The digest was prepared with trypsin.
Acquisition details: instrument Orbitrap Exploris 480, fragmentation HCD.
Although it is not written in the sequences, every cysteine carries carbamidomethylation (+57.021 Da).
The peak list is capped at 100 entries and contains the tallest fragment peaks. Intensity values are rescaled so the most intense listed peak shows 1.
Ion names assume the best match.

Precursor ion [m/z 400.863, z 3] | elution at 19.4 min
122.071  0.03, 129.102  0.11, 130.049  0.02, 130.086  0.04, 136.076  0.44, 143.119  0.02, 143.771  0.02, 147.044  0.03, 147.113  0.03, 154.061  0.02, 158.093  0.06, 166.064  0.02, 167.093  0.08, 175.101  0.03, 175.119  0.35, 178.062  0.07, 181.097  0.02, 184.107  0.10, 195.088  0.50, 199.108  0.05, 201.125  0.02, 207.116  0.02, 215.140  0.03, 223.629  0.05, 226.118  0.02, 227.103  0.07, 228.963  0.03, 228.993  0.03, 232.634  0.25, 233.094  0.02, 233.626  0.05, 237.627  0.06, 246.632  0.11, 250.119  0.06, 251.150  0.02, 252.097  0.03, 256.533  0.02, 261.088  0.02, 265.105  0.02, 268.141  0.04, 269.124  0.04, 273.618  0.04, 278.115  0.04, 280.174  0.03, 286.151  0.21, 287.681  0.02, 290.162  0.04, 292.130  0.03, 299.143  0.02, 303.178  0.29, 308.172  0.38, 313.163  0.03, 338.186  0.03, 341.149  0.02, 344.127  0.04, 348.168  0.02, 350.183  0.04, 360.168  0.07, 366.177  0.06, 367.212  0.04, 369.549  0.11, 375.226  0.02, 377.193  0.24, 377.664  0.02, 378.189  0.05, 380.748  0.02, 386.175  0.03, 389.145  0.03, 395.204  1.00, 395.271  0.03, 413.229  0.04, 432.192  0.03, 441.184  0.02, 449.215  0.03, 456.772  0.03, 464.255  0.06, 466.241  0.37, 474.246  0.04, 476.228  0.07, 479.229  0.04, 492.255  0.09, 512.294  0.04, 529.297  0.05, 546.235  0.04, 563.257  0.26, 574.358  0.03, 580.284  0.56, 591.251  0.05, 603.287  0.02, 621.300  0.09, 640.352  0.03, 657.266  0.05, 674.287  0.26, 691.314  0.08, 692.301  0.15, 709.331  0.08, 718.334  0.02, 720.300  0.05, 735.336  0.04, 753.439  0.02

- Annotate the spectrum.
  175.119 → y1 +R
303.178 → y2 +Q
466.241 → y3 +Y
233.626 → y3 2+
580.284 → y4 +N
709.331 → y5 +E
195.088 → b2 +GH
308.172 → b3 +L
395.204 → b4 +S
492.255 → b5 +P
246.632 → b5 2+
621.300 → b6 +E
735.336 → b7 +N
158.093 → y1-NH3
286.151 → y2-NH3
449.215 → y3-NH3
563.257 → y4-NH3
691.314 → y5-H2O
692.301 → y5-NH3
290.162 → b3-H2O
377.193 → b4-H2O
474.246 → b5-H2O
237.627 → b5-H2O 2+
603.287 → b6-H2O
167.093 → a2
280.174 → a3
199.108 → internal PE-CO
201.125 → internal LS
227.103 → internal PE
250.119 → internal NY-CO
251.150 → internal HL
278.115 → internal NY
292.130 → internal YQ
136.076 → Imm-Y

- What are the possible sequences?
  GHLSPENYQR
Match confidence: near certain

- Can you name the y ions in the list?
  y1, y2, y3, y4 and y5.

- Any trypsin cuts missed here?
  The peptide contains none.

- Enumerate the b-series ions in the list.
  b2, b3, b4, b5, b6 and b7.

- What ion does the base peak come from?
  m/z 395.204 corresponds to b4, i.e. the first 4 residues (GHLS), charge 1+.